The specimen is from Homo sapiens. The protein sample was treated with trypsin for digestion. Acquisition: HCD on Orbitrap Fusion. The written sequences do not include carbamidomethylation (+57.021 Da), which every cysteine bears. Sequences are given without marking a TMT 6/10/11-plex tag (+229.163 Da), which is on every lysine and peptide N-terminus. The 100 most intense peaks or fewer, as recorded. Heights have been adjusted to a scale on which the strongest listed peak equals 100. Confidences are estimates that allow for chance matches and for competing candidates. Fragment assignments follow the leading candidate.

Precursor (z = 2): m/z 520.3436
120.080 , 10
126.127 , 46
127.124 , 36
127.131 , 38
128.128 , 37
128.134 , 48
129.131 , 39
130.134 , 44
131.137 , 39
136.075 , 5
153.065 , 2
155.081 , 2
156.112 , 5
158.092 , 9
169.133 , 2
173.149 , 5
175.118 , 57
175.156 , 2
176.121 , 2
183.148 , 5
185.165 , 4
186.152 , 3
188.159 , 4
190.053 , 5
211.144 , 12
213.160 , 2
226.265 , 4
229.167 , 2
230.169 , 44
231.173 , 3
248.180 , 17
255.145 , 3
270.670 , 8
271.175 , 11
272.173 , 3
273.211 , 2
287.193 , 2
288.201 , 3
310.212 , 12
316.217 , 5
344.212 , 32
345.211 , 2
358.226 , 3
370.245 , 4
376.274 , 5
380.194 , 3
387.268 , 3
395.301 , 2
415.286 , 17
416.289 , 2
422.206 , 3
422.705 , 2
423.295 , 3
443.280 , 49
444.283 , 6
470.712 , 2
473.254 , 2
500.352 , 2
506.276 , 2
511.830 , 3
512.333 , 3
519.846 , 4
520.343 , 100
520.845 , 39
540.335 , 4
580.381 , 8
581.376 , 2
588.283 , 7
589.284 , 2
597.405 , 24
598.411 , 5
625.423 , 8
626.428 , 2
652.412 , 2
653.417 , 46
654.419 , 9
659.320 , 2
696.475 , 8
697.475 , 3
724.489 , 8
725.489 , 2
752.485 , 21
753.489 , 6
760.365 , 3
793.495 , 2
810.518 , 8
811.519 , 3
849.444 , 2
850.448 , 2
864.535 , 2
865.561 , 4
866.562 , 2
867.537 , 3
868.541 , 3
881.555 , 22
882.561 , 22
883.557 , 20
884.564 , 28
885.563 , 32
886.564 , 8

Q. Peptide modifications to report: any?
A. No.

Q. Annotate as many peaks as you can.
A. [(126.127, "tag reporter"), (127.124, "tag reporter"), (127.131, "tag reporter"), (128.128, "tag reporter"), (128.134, "tag reporter"), (129.131, "tag reporter"), (130.134, "tag reporter"), (131.137, "tag reporter"), (158.092, "y_1-NH3"), (175.118, "y_1"), (176.121, "y_1 isotope"), (183.148, "internal PL-CO"), (185.165, "internal LV-CO"), (211.144, "internal PL"), (213.160, "internal LV"), (230.169, "whole tag"), (231.173, "whole tag isotope"), (271.175, "y_2-NH3"), (288.201, "y_2"), (310.212, "internal VPL"), (316.217, "a_1"), (344.212, "b_1"), (370.245, "y_3-NH3"), (387.268, "y_3"), (415.286, "a_2"), (416.289, "a_2 isotope"), (423.295, "internal PLVI"), (443.280, "b_2"), (444.283, "b_2 isotope"), (500.352, "y_4"), (511.830, "parent-NH3^2"), (512.333, "parent-NH3^2 isotope"), (520.343, "parent^2"), (520.845, "parent^2 isotope"), (540.335, "b_3"), (580.381, "y_5-NH3"), (597.405, "y_5"), (598.411, "y_5 isotope"), (625.423, "a_4"), (626.428, "a_4 isotope"), (653.417, "b_4"), (654.419, "b_4 isotope"), (696.475, "y_6"), (697.475, "y_6 isotope"), (724.489, "a_5"), (725.489, "a_5 isotope"), (752.485, "b_5"), (753.489, "b_5 isotope"), (865.561, "b_6"), (866.562, "b_6 isotope")]

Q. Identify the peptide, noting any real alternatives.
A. NVPLVIR (99%)